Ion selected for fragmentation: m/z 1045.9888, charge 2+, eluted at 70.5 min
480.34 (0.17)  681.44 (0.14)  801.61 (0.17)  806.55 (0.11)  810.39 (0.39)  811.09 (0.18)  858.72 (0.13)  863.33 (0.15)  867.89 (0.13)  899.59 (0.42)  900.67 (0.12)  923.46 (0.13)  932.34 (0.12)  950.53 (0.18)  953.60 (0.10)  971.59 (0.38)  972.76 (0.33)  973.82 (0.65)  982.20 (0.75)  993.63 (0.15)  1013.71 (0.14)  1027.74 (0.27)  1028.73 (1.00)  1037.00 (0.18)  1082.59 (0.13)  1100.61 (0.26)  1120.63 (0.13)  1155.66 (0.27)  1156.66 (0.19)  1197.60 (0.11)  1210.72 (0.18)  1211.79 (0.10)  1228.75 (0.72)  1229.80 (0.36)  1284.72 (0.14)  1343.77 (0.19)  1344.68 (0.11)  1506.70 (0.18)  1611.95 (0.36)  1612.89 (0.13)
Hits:
1. NLEDLYDKEGYRDGEFK, near certain, 99%
Monoisotopic mass: 2089.9593 Da
Error: +1.8 ppm
Intensity explained: 47%
Order taken from the database: N1-D4, G10-D13, G14-E15, F16-K17
Interpreted peaks: y10 (1228.75), b15^2 (899.59), y13^2 (810.39), y8 (971.59), y10 13C (1229.80), b13 (1611.95), y9 (1100.61), y11 (1343.77), y10-H2O (1210.72), y12 (1506.70), parent-H2O^2 (1037.00), y13-H2O^2 (801.61), y4 (480.34), y9-H2O (1082.59), b9 (1120.63), b13 13C (1612.89), y11 13C (1344.68), b13^2 (806.55), y8-H2O (953.60), y10-H2O 13C (1211.79)

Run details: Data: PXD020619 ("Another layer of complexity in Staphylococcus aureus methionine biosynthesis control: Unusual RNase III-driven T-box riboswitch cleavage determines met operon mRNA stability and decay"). Source species: Staphylococcus aureus subsp. aureus str. Newman. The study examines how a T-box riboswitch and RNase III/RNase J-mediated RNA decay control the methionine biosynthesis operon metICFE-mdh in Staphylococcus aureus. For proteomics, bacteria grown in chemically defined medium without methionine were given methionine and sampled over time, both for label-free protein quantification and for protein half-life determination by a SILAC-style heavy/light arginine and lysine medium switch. Experimental condition: strain: Newman; material: cells; medium: chemically defined medium without methionine; treatment: methionine addition after methionine deprivation; dose: 10 mM methionine; time: 240 min after methionine addition; method: Orbitrap Elite, label-free. The enzyme used for digestion was trypsin. Fragment ions were generated by CID. Fragment masses are of low resolution, good to about 0.5 m/z.